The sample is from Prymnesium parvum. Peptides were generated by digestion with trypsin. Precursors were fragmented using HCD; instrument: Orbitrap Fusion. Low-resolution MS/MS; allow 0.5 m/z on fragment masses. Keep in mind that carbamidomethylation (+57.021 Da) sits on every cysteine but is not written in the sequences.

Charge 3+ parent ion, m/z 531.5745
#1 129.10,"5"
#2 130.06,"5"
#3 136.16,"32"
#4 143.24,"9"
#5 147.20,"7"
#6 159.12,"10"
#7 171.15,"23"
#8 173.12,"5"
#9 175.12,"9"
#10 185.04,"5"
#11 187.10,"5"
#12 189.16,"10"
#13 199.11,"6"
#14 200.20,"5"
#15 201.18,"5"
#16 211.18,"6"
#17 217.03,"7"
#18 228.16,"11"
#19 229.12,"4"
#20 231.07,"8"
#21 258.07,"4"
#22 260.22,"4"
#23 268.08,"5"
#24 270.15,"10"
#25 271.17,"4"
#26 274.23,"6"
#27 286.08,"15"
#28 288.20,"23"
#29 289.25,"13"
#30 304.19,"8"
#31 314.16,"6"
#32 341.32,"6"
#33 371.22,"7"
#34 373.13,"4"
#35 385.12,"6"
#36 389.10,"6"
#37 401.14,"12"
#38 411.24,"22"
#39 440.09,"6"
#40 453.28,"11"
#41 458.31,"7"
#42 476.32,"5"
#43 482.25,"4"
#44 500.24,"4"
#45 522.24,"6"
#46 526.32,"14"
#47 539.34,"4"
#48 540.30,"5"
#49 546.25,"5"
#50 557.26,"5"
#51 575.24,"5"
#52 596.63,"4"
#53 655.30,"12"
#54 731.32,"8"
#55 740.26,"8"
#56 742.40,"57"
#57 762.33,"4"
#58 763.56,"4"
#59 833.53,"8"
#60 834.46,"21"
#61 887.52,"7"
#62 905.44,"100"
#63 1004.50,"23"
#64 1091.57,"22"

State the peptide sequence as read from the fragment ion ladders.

In neutral form, the 3+ precursor at m/z 531.5745 has a mass of 1591.702 Da.

y ladder as read from the C-terminus, with water plus a proton (19.018) as the base:
y1 175.12: +156.10 = R
y2 274.23: +99.11 = V
y3 411.24: +137.01 = H
y4 526.32: +115.08 = D
y5 655.30: +128.98 = E
y6 742.40: +87.10 = S
y7 905.44: +163.04 = Y
y8 1004.50: +99.06 = V
y9 1091.57: +87.07 = S
Step from the last y ion to MH+: 501.14 = a gap, not read here

The b series is read from the N-terminus and starts from a proton (1.007):
b2 171.15: +170.14 = a gap consistent with A + V, or G + L/I
b3 286.08: +114.93 = D
b4 401.14: +115.06 = D

Given the precursor mass, the b ion at 401.14 and the y ion at 1091.57 break bonds that are 101.01 apart: T

From these steps alone: [170.14]DDTSVYSEDHVR.

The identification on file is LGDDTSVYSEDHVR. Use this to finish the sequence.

Gap 170.14 -> LG (170.106)
Whole peptide: calculated 1591.711 Da, measured 1591.702.

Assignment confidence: almost certain
Peak identities: y1 at 175.12, y2 at 274.23, y3 at 411.24, y4 at 526.32, y5 at 655.30, y6 at 742.40, y7 at 905.44, y7++ at 453.28, y8 at 1004.50, y9 at 1091.57, y9++ at 546.25, y13++ at 740.26, b2 at 171.15, b3 at 286.08, b4 at 401.14, b3-H2O at 268.08, a3 at 258.07, Imm-Y at 136.16